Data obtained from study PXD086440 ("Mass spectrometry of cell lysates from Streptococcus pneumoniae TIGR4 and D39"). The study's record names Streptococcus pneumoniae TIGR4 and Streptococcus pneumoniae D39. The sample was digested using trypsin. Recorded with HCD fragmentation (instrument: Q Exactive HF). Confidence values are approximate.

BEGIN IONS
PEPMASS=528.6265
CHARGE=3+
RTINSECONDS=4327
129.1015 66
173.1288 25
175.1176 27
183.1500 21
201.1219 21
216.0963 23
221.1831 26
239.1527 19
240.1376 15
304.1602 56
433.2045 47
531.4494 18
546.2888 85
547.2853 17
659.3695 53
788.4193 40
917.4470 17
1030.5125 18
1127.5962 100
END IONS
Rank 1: LSQKPLEELLEER
Confidence in the match: firm
Mass error: +0.7 ppm
Cleavages seen: 9 of 12
Species: Streptococcus pneumoniae
Precursor neutral mass: 1582.858 Da
Order not shown by the fragments: L1-S2, Q3-K4, P5-L6
Fragment matches:
  173.1288 a2+
  175.1176 y1+
  201.1219 b2+
  216.0963 int. SQ
  304.1602 y2+
  433.2045 y3+
  546.2888 y4+
  659.3695 y5+
  788.4193 y6+
  917.4470 y7+
  1127.5962 y9+